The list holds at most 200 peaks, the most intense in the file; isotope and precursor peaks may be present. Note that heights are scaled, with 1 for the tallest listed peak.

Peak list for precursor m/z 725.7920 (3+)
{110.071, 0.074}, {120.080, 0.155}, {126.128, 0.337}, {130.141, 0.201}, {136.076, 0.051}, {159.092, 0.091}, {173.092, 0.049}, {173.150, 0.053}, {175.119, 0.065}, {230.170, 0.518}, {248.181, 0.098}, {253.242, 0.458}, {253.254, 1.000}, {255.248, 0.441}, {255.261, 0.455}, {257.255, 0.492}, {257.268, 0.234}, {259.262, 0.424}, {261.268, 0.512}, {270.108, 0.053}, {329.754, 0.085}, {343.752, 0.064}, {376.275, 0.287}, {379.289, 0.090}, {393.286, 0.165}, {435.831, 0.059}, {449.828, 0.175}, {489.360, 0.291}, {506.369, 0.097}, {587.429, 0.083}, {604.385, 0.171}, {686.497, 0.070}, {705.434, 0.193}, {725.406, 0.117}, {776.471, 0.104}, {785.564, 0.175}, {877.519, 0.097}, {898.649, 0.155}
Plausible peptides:
1. [+229.1629]-K[+229.1629]VVLLTGETATDLK[+229.1629], 99%
Mods: a TMT 6/10/11-plex tag on the N-terminus, a TMT 6/10/11-plex tag on K1 and a TMT 6/10/11-plex tag on K14 | Formula: C90[13C]12H178N19[15N]3O28 | Theoretical neutral mass: 2174.3495 Da | Mass error: +2.2 ppm | Source protein: U5 small nuclear ribonucleoprotein 200 kDa helicase (MGAL_10B073814, A0A8B6CVL6) | Residues: 1407-1420 | Organism: Mytilus galloprovincialis
Assigned peaks: whole tag at 230.17, tag reporter at 126.13, y2 at 489.36, y1 at 376.28, tag reporter at 130.14, y4 at 705.43, b4²⁺ at 449.83, b3 at 785.56, y3 at 604.39, b3²⁺ at 393.29, b4 at 898.65, y5 at 776.47, y6 at 877.52, b5²⁺ at 506.37, b1 at 587.43, b2 at 686.50, b2²⁺ at 343.75

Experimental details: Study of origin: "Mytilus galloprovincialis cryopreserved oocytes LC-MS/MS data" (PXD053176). The sample comes from Mytilus galloprovincialis. Recorded for this sample: material: oocytes; multiplexed conditions: seawater control, DMSO 1.5 M, ethylene glycol 1.5 M, each cryoprotectant with flash freezing or monitored slow freezing; fraction: 7. The enzyme used for digestion was trypsin. MS/MS acquired on LTQ Orbitrap Elite.